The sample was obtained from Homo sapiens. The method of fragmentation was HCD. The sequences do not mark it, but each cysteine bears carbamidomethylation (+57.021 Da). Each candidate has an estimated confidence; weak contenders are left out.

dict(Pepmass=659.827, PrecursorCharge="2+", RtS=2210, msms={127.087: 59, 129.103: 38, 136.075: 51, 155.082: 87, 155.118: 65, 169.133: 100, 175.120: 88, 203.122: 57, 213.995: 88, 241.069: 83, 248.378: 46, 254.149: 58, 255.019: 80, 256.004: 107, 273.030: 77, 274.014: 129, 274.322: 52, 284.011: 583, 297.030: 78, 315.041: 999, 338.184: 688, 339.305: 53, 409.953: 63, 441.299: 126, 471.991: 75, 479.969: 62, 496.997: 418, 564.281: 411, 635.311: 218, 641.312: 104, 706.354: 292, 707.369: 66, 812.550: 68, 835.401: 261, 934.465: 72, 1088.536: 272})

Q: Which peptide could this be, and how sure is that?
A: VMGPVEAAPEYR
P(correct): 0.99

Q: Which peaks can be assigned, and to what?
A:
mz,ion
136.075,imm(Y)
175.120,y1
203.122,a2
254.149,internal GPV
338.184,y2
564.281,y4
635.311,y5
706.354,y6
835.401,y7
934.465,y8
1088.536,y10

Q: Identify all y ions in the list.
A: y1, y2, y4, y5, y6, y7, y8 and y10.

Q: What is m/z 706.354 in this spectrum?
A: mz=706.354; ion=y6; description=the last 6 residues (AAPEYR), charge 1+

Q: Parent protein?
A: U4/U6 small nuclear ribonucleoprotein Prp31 (PRPF31, Q8WWY3), residues 80 to 91.